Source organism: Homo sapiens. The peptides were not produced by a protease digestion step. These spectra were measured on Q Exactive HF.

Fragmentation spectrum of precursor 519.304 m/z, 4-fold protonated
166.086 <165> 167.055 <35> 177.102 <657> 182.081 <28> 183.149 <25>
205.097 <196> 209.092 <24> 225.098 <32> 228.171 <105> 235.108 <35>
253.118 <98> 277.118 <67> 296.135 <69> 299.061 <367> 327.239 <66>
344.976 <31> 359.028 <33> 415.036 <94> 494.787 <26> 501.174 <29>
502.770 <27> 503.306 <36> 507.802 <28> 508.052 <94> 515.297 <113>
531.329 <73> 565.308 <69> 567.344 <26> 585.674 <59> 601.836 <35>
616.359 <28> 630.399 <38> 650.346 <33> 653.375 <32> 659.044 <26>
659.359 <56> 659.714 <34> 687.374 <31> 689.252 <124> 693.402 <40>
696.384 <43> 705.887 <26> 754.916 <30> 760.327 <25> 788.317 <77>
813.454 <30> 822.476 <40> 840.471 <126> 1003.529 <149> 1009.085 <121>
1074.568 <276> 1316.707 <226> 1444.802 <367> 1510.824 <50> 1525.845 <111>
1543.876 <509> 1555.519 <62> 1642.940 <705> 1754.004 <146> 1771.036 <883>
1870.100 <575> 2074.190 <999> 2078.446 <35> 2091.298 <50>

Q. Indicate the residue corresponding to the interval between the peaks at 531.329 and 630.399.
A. Peak-to-peak difference 99.070; matches valine (V), residue mass 99.068.

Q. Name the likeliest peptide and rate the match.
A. {"GFVKVVKNKAYFKRYQV": "firm, 99%"}

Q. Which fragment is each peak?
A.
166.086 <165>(?) 167.055 <35>(?) 177.102 <657>(a2) 182.081 <28>(?) 183.149 <25>(?)
205.097 <196>(b2) 209.092 <24>(?) 225.098 <32>(?) 228.171 <105>(VK internal) 235.108 <35>(AY internal)
253.118 <98>(?) 277.118 <67>(?) 296.135 <69>(?) 299.061 <367>(?) 327.239 <66>(VKV internal)
344.976 <31>(?) 359.028 <33>(?) 415.036 <94>(?) 494.787 <26>(?) 501.174 <29>(?)
502.770 <27>(?) 503.306 <36>(?) 507.802 <28>(?) 508.052 <94>(?) 515.297 <113>(y12^3)
531.329 <73>(b5) 565.308 <69>(y4) 567.344 <26>(?) 585.674 <59>(?) 601.836 <35>(y9^2)
616.359 <28>(?) 630.399 <38>(b6) 650.346 <33>(y10-NH3^2) 653.375 <32>(?) 659.044 <26>(?)
659.359 <56>(?) 659.714 <34>(?) 687.374 <31>(?) 689.252 <124>(?) 693.402 <40>(y5)
696.384 <43>(?) 705.887 <26>(?) 754.916 <30>(?) 760.327 <25>(?) 788.317 <77>(?)
813.454 <30>(y13-NH3^2) 822.476 <40>(?) 840.471 <126>(y6) 1003.529 <149>(y7) 1009.085 <121>(y16^2)
1074.568 <276>(y8) 1316.707 <226>(y10) 1444.802 <367>(y11) 1510.824 <50>(?) 1525.845 <111>(?)
1543.876 <509>(y12) 1555.519 <62>(?) 1642.940 <705>(y13) 1754.004 <146>(y14-NH3) 1771.036 <883>(y14)
1870.100 <575>(y15) 2074.190 <999>(precursor) 2078.446 <35>(?) 2091.298 <50>(?)

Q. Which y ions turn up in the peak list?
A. y4, y5, y6, y7, y8, y9, y10, y11, y12, y13, y14, y15 and y16.

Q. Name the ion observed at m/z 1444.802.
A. The peak at m/z 1444.802 belongs to y11, i.e. the last 11 residues (KNKAYFKRYQV), charge 1+.

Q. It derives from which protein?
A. Large ribosomal subunit protein uL18 (RPL5, P46777), residues 2 to 18.